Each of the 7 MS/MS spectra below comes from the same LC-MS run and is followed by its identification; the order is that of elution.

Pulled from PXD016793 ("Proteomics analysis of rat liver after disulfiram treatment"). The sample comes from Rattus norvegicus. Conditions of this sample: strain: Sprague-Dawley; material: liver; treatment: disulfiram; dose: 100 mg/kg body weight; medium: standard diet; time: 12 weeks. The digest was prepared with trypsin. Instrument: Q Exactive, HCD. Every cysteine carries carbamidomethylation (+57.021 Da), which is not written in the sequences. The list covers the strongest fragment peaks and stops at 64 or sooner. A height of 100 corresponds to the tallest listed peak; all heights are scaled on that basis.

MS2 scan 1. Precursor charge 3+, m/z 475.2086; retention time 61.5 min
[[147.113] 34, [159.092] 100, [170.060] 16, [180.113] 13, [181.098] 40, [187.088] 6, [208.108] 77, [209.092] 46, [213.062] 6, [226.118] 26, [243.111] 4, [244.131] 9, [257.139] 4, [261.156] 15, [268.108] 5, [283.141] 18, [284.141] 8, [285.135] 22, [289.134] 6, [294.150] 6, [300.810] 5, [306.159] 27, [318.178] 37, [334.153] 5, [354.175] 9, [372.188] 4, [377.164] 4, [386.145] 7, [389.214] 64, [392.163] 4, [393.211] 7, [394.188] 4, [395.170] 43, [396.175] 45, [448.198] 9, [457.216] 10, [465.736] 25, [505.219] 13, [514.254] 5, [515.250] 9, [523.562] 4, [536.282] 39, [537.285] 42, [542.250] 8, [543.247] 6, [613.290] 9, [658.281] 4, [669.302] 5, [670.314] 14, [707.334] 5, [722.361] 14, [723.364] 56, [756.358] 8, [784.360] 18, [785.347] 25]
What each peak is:
147.113 y1
285.135 b2
505.219 b4
457.216 y3
448.198 b3
393.211 y3-CH4SO
294.150 y2
658.281 y5
257.139 a2
Rank 1: FHYGFNSNYM[Oxidation]K
Reliability: highly likely, 90%
Runners-up: none
Theoretical neutral mass: 1422.6027 Da
Explained intensity: 10%
Protein: Epoxide hydrolase 1 (Ephx1, P07687)
Species: Rattus norvegicus
Neutral mass: 1422.604 Da
Another precursor seems to contribute: QPWFAGNK, charge 2, m/z 474.24; its peaks: b2 226.118, y2 261.156, y3 318.178, y4 389.214, y5 536.282, y6 722.361

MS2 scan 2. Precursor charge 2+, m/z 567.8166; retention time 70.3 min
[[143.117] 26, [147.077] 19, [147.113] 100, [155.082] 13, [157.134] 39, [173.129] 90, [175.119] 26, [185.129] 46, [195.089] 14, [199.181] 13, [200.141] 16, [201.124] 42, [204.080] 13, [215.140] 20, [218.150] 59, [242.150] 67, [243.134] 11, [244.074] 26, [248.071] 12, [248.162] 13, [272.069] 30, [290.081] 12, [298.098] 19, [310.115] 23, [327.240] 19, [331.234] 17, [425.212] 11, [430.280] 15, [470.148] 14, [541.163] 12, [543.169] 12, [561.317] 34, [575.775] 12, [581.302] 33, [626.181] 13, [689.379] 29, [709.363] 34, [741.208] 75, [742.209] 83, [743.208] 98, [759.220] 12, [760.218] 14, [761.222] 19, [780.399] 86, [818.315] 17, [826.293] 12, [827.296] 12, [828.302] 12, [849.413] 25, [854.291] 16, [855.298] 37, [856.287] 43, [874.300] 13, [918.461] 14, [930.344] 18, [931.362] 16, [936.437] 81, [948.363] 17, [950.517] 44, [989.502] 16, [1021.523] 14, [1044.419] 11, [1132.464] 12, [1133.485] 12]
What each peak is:
780.399 y7
242.150 b3
185.129 b2
950.517 y9
157.134 a2
709.363 y6
581.302 y5
175.119 y1
425.212 y3
Rank 1: LAGIAQGVYSR
Reliability: almost certain, 99%
Runners-up: none
Theoretical neutral mass: 1133.6193 Da
Explained intensity: 21%
Protein: Acyl-CoA dehydrogenase family member 11 (Acad11, B3DMA2)
Species: Rattus norvegicus
Neutral mass: 1133.619 Da
Another precursor seems to contribute: SLSCQMAALR, charge 2, m/z 568.78; its peaks: b2 201.124, y4 430.280, y5 561.317, y6 689.379, y8 936.437

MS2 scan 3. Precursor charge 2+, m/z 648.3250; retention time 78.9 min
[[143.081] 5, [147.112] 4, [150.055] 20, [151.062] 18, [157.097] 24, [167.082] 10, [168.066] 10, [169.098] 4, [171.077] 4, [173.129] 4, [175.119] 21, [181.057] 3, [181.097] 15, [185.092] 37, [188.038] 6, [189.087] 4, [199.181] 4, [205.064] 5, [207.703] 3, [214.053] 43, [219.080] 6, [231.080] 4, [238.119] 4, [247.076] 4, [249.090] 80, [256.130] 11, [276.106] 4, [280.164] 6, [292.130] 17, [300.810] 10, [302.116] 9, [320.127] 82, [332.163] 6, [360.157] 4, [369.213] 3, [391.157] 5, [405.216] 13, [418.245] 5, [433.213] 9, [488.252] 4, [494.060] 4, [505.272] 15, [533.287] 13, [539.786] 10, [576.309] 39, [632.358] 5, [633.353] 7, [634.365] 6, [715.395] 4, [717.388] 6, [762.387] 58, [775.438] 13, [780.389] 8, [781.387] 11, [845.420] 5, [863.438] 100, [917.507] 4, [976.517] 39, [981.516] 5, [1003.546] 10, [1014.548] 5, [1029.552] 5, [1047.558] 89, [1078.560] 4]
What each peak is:
863.438 y8
1047.558 y10
320.127 b3
249.090 b2
762.387 y7
576.309 y6
976.517 y9
185.092 b2-CH4SO
157.097 internal GV
175.119 y1
292.130 a3
505.272 y5
405.216 a4
256.130 b3-CH4SO
302.116 b3-H2O
433.213 b4
219.080 internal M[Oxidation]A
332.163 internal M[Oxidation]AL
1029.552 y10-H2O
845.420 y8-H2O
418.245 y4
231.080 b2-H2O
369.213 b4-CH4SO
Rank 1: TM[Oxidation]ALTWASSGVR
Reliability: almost certain, 99%
Runners-up: none
Theoretical neutral mass: 1294.6340 Da
Explained intensity: 68%
Protein: Peroxisomal trans-2-enoyl-CoA reductase (Pecr, Q9WVK3)
Species: Rattus norvegicus
Neutral mass: 1294.635 Da

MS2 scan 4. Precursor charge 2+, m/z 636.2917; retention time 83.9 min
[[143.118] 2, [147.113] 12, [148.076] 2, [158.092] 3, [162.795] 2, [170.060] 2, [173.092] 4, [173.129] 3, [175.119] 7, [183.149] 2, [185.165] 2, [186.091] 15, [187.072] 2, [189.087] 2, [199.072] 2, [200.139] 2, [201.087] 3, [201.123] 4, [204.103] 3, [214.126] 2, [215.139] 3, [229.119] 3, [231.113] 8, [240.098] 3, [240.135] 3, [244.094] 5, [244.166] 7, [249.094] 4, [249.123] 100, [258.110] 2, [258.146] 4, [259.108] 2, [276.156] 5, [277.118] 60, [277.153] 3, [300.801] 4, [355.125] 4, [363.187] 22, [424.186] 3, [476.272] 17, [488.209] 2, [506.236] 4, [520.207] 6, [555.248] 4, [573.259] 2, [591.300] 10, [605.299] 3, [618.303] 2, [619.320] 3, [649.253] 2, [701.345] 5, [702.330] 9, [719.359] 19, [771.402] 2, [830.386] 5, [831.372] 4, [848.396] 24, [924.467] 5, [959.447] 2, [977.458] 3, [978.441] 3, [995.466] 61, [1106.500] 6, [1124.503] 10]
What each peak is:
249.123 a2
995.466 y8
277.118 b2
848.396 y7
363.187 y3
719.359 y6
476.272 y4
147.113 y1
591.300 y5
1124.503 y9
702.330 y6-NH3
520.207 internal FEQD
1106.500 y9-H2O
276.156 y2
701.345 y6-H2O
244.094 internal QD
830.386 y7-H2O
258.146 y2-H2O
831.372 y7-NH3
201.123 internal LS
424.186 b3
173.129 internal LS-CO
240.098 internal EQ-H2O
229.119 internal DL
977.458 y8-H2O
978.441 y8-NH3
259.108 b2-H2O
258.110 internal EQ
Rank 1: FEFEQDLSEK
Reliability: almost certain, 99%
Runners-up: none
Theoretical neutral mass: 1270.5717 Da
Explained intensity: 77%
Protein: MICOS complex subunit Mic60 (Immt, Q3KR86)
Species: Rattus norvegicus
Neutral mass: 1270.569 Da

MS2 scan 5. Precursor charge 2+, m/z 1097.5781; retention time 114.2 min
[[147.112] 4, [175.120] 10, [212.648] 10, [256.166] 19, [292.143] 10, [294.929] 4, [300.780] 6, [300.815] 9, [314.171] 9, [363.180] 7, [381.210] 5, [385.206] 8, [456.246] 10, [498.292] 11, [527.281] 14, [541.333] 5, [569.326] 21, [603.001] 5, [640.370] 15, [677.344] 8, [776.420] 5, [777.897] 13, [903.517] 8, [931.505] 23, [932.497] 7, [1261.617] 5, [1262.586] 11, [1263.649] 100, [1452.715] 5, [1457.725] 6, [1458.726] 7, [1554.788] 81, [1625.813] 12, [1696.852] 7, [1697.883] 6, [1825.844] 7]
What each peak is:
1263.649 y12
1554.788 y15
931.505 b10
569.326 b6
256.166 b3
640.370 b7
777.897 y15++
1625.813 y16
498.292 b5
292.143 internal PGH
175.120 y1
314.171 internal LEA
677.344 y6
385.206 internal LEAA
1458.726 y14 isotope
1696.852 y17
363.180 internal APGH
1457.725 y14
541.333 a6
776.420 y7
Rank 1: AALLEAAPGHPSGFVVLASCAR
Reliability: highly likely, 90%
Runners-up: none
Theoretical neutral mass: 2193.1365 Da
Explained intensity: 77%
Neutral mass: 2193.142 Da

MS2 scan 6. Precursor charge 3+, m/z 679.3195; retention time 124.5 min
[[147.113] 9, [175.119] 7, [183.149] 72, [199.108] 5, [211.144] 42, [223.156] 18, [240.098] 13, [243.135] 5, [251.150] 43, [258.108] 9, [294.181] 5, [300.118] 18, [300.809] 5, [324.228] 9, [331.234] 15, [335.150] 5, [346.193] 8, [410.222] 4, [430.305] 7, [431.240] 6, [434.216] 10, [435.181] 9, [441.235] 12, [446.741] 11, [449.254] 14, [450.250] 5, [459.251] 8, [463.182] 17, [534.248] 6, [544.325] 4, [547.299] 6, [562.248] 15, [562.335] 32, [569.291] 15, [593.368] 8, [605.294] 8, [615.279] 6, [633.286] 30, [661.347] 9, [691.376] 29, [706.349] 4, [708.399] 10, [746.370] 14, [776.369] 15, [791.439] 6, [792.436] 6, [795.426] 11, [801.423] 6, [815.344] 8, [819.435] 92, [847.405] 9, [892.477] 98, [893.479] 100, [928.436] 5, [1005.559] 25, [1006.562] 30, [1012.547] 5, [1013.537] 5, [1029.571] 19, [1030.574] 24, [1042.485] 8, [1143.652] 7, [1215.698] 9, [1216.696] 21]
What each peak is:
776.369 y6
434.216 y3
661.347 y5
847.405 y7
1042.485 b9
815.344 b7
175.119 y1
547.299 y4
928.436 b8
335.150 y2
Rank 1: VDVHFCGINFADNLVCR
Reliability: highly likely, 90%
Runners-up: none
Theoretical neutral mass: 2034.9404 Da
Explained intensity: 7%
Neutral mass: 2034.937 Da

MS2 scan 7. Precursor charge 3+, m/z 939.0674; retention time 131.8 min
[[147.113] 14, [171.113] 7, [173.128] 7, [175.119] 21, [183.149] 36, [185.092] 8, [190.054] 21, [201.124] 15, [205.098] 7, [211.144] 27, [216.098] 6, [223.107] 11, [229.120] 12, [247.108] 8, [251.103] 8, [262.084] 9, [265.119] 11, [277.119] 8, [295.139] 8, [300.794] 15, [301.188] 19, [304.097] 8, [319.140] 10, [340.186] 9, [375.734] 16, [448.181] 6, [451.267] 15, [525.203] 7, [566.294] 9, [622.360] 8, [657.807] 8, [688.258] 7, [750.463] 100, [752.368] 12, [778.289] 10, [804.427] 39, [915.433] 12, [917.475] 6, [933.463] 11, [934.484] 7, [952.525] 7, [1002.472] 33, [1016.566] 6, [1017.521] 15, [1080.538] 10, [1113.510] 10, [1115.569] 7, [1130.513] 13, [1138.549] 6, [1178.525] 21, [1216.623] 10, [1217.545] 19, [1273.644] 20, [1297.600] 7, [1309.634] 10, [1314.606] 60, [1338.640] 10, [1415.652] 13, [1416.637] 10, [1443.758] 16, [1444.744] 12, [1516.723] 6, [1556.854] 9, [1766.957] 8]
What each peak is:
1314.606 y10
1002.472 y7
175.119 y1
1217.545 y9
451.267 y3
1130.513 y8
1415.652 y11
915.433 y6
752.368 y5
265.119 a2
1113.510 y8-NH3
319.140 internal NGF
566.294 y4
657.807 y10++
525.203 b4-H2O
1297.600 y10-NH3
688.258 b5-H2O
1516.723 y12
Rank 1: EYSYYCDNGFTTPSQSYWDYLR
Reliability: highly likely, 90%
Runners-up: none
Theoretical neutral mass: 2814.1544 Da
Explained intensity: 30%
Neutral mass: 2814.180 Da